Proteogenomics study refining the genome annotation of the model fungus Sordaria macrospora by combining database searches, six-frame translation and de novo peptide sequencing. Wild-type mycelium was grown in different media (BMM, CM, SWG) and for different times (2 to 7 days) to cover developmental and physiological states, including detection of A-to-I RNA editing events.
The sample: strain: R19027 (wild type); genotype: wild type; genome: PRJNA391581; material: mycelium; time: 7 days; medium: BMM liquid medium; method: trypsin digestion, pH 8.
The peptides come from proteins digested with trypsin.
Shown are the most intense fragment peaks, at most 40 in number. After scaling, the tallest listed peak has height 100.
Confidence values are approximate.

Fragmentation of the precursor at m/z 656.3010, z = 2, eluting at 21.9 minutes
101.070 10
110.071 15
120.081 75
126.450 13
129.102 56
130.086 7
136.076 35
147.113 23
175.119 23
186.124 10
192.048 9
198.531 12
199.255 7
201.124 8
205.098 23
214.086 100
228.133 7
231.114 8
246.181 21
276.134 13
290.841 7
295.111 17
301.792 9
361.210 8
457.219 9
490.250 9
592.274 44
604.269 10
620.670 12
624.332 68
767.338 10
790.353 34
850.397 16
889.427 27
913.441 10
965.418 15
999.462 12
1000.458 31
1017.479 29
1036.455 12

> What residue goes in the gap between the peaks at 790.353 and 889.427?
Between the peaks lies a gap of 99.074, matching valine (V), for which the residue mass is 99.068.

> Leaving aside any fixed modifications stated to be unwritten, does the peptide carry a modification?
Yes. The peptide carries the following: oxidation on M2.

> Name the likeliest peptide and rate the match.
FM[+15.9949]QVDNAEDVK (99%)

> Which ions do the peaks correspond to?
147.113: y1
246.181: y2
361.210: y3
490.250: y4
790.353: y7
889.427: y8
1017.479: y9
295.111: b2
129.102: y1-H2O
130.086: y1-NH3
999.462: y9-H2O
1000.458: y9-NH3
231.114: b2-CH4SO
101.070: imm Q
120.081: imm F

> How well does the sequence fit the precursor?
The mass error is +4.7 ppm, as the calculated m/z is 656.2979.

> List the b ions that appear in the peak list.
b2.

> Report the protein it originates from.
Inositol hexakisphosphate and diphosphoinositol-pentakisphosphate kinase (SMACR_07378, A0A8S8ZM47), residues 709 to 719.

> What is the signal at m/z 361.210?
m/z 361.210 represents y3, namely the last 3 residues (DVK), charge 1+.